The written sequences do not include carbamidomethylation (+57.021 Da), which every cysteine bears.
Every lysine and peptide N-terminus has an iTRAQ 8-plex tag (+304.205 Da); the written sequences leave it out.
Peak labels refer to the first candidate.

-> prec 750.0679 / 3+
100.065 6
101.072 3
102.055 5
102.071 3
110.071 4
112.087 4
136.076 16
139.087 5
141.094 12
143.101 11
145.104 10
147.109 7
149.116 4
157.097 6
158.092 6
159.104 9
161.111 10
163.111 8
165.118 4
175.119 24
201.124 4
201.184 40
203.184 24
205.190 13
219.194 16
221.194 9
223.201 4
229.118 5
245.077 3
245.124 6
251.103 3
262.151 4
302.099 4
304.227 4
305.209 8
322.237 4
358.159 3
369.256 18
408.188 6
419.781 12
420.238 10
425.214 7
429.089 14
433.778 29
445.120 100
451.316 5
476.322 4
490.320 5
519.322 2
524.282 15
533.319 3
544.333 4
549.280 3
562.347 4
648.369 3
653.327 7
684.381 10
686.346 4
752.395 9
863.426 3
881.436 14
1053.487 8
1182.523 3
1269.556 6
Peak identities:
ion	m/z
y1 +R	175.119
y2 +S	262.151
y3 +Y	425.214
y4 +V	524.282
y5 +E	653.327
y6 +V	752.395
y7 +E	881.436
y9 +GD	1053.487
y10 +E	1182.523
y11 +S	1269.556
b1²⁺ +K	369.256
b2²⁺ +E	433.778
b3²⁺ +I	490.320
b7²⁺	684.381
y1-NH3	158.092
y2-NH3	245.124
y3-NH3	408.188
y7-H2O	863.426
int(EGD)	302.099
int(EVE)	358.159
imm E	102.055
imm R-NH3	112.087
imm Y	136.076
intact tag	305.209
Call: KEISEGDEVEVYSR
Reliability: 99%
Calculated mass: 2247.1844 Da
Precursor mass error: -1.1 ppm
Bond coverage: 12 of 13
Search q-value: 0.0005

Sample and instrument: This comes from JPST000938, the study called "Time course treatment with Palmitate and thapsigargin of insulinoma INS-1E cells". Taxon: Rattus rattus. The enzyme used for digestion was trypsin. Mass spectrometer LTQ Orbitrap Velos, fragmentation HCD.